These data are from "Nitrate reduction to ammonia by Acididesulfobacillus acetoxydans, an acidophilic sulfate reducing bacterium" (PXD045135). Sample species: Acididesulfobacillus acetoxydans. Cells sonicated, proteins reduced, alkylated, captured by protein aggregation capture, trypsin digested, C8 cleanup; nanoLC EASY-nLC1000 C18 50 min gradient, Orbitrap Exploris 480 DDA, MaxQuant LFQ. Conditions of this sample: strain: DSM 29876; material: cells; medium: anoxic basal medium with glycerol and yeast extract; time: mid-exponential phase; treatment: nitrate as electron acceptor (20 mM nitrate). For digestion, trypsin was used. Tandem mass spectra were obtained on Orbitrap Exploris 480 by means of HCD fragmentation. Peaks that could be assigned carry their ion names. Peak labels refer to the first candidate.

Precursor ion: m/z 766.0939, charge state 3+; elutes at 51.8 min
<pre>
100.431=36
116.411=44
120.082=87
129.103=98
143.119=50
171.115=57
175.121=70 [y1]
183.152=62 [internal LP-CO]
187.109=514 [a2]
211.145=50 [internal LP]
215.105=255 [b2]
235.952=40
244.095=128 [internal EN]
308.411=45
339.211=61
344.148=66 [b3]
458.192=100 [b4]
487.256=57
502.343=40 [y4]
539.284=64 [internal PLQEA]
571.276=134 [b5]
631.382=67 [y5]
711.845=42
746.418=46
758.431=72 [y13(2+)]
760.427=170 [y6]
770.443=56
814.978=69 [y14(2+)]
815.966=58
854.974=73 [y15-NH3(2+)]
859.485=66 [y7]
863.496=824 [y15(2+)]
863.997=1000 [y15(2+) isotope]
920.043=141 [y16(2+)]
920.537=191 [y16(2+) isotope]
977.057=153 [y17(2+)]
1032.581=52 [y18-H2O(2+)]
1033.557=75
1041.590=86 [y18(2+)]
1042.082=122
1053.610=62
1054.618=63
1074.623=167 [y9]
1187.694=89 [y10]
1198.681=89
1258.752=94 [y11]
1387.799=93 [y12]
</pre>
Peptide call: DVENLPLQEALSKVEETLIR (prob. 99%)
Chemical formula: C100H170N26O35; Calculated monoisotopic mass: 2295.2322 Da; Share of listed intensity explained: 80%; Source protein: Arginine utilization regulatory protein RocR (DEACI_2444, A0A8S0Y381); Location: 412-431; Protein's organism: Acididesulfobacillus acetoxydans; Precursor neutral mass: 2295.260 Da; Residues the ladder does not order: D1-V2, S12-K13, T17-I19